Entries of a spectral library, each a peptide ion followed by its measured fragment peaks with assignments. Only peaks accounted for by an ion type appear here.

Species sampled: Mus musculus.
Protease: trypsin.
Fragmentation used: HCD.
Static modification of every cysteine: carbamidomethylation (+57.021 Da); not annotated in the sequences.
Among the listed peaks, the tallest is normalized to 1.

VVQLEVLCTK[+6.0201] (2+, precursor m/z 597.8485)
'101.0715','0.331' <imm. Q>
'102.0555','0.056' <imm. E>
'133.0432','0.047' <imm. C(cam)>
'135.1225','0.052' <y1-H2O>
'136.1063','0.027' <y1-NH3>
'153.1329','0.061' <y1>
'171.1493','1.000' <a2>
'199.1442','0.386' <b2>
'201.1234','0.113' <int EV-CO>
'213.1600','0.028' <int VL>
'214.1550','0.135' <int QL-CO>
'215.1393','0.063' <int LE-CO>
'225.1236','0.090' <int LE-H2O>
'228.1345','0.125' <int VQ>
'229.1185','0.054' <int EV>
'236.1695','0.024' <y2-H2O>
'242.1502','0.079' <int QL>
'243.1342','0.076' <int LE>
'254.1808','0.183' <y2>
'327.2029','0.311' <b3>
'341.2186','0.025' <int VQL>
'342.2026','0.126' <int LEV>
'353.1822','0.048' <int QLE-H2O>
'371.1928','0.069' <int QLE>
'396.2019','0.055' <y3-H2O>
'414.2113','0.499' <y3>
'455.2866','0.028' <int LEVL>
'470.2614','0.060' <int VQLE>
'489.7736','0.438' <y8-H2O++>
'527.2958','0.517' <y4>
'626.3646','0.332' <y5>
'737.3961','0.076' <y6-H2O>
'755.4066','0.432' <y6>
'868.4908','0.485' <y7>
'978.5355','0.085' <y8-H2O>
'979.5261','0.268' <y8-NH3>
'996.5493','0.222' <y8>
'1078.5938','0.043' <y9-NH3>
Match probability: 0.99

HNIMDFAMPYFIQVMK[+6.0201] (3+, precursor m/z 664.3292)
'104.0534','0.901' <imm. M>
'110.0717','0.339' <imm. H>
'120.0811','1.000' <imm. F>
'135.1227','0.114' <y1-H2O>
'136.0757','0.166' <imm. Y>
'136.1066','0.091' <y1-NH3>
'153.1329','0.172' <y1>
'233.1286','0.536' <int PY-CO>
'252.1090','0.384' <b2>
'261.1235','0.432' <int PY>
'347.1813','0.083' <b3-H2O>
'365.1936','0.122' <b3>
'383.2408','0.134' <y3>
'389.2165','0.140' <int FIQ>
'408.1898','0.171' <int PYF>
'511.3026','0.130' <y4>
'516.2861','0.181' <y8++>
'611.2612','0.502' <b5>
'624.3844','0.290' <y5>
'649.3352','0.165' <int PYFIQ>
'748.4005','0.181' <int PYFIQV>
'758.3295','0.467' <b6>
'771.4545','0.713' <y6>
'801.3669','0.109' <a7>
'829.3657','0.851' <b7>
'934.5133','0.278' <y7>
'960.4078','0.083' <b8>
'1031.5712','0.591' <y8>
Match probability: 0.99

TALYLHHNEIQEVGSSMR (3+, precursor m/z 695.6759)
'101.0713','0.200' <imm. Q>
'110.0715','0.305' <imm. H>
'136.0757','0.253' <imm. Y>
'145.0970','0.899' <a2>
'155.0813','0.109' <b2-H2O>
'173.0920','0.913' <b2>
'175.1188','0.230' <y1>
'242.1485','0.099' <int IQ>
'249.1591','0.114' <int LY-CO>
'275.1248','0.126' <int HH>
'277.1542','0.069' <int LY>
'286.1757','0.346' <b3>
'393.1912','0.090' <y3>
'414.2144','0.101' <int YLH>
'438.2054','0.140' <y8-H2O++>
'475.7446','0.131' <b8++>
'480.2221','0.110' <y4>
'518.2094','0.074' <int HHNE>
'537.2445','1.000' <y5>
'540.2666','0.715' <b9++>
'596.8091','0.144' <b10++>
'636.3126','0.599' <y6>
'660.8391','0.169' <b11++>
'685.3151','0.073' <y12-NH3++>
'693.8237','0.275' <y12++>
'725.3592','0.128' <b12++>
'762.3542','0.259' <y13++>
'765.3566','0.602' <y7>
'818.8955','0.099' <y14++>
'875.3998','0.067' <y8-H2O>
'876.3904','0.168' <y8-NH3>
'893.4135','0.658' <y8>
'900.4278','0.176' <y15++>
'956.9677','0.163' <y16++>
'1006.4959','0.152' <y9>
'1079.5271','0.142' <b9>
'1135.5403','0.081' <y10>
'1192.6158','0.111' <b10>
'1249.5800','0.183' <y11>
'1386.6427','0.137' <y12>
Match probability: 0.99